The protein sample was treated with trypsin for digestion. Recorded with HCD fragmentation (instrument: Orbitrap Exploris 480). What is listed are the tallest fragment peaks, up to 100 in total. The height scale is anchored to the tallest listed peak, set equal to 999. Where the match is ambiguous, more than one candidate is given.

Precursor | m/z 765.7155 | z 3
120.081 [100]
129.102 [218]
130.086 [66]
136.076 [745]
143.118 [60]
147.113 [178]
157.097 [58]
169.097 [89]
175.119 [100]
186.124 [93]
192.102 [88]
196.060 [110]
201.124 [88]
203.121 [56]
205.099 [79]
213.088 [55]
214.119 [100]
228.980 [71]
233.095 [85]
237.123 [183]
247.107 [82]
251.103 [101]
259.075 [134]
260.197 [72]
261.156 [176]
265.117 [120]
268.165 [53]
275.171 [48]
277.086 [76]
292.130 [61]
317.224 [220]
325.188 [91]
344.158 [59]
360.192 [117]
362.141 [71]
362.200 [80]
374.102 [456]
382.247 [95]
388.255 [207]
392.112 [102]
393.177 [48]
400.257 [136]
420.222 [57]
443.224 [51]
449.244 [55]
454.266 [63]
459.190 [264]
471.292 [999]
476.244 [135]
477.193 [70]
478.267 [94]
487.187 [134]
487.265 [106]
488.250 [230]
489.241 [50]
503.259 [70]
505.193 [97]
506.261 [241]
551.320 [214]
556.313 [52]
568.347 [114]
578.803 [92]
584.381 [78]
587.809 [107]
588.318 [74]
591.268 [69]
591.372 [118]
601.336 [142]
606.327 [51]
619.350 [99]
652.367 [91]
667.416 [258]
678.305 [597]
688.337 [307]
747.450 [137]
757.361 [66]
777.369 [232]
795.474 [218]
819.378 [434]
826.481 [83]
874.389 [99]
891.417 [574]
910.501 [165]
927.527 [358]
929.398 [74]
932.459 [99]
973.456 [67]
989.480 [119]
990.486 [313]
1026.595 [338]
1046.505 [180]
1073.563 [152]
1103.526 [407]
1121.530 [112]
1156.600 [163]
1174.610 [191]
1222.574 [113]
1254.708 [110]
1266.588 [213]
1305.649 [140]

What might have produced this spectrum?
KGLTPAVQN(deam)YTMVNVSDNSGAK [highly likely, 95%]

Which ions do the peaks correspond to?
[(129.102, "y1-18"), (130.086, "y1-17"), (136.076, "imm. Y"), (147.113, "y1"), (169.097, "b2-17"), (186.124, "b2"), (201.124, "y2-17"), (205.099, "internal TM-28"), (214.119, "internal VN"), (233.095, "internal TM"), (237.123, "internal YT-28"), (247.107, "internal YT-18"), (265.117, "internal YT"), (268.165, "internal PAV"), (275.171, "y3"), (362.200, "y4"), (382.247, "b4-18"), (400.257, "b4"), (476.244, "y5"), (551.320, "b6-17"), (568.347, "b6"), (578.803, "b11-18^2"), (587.809, "b11^2"), (591.268, "y6"), (667.416, "b7"), (678.305, "y7"), (777.369, "y8"), (795.474, "b8"), (874.389, "y9-17"), (891.417, "y9"), (910.501, "b9"), (973.456, "y10-17"), (990.486, "y10"), (1046.505, "y20-18^2"), (1073.563, "b10"), (1103.526, "y11-18"), (1121.530, "y11"), (1156.600, "b11-18"), (1174.610, "b11"), (1222.574, "y12"), (1305.649, "b12")]

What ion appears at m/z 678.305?
Peak at m/z 678.305, assigned y7: the last 7 residues (SDNSGAK), charge 1+.

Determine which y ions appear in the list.
y1, y3, y4, y5, y6, y7, y8, y9, y10, y11 and y12.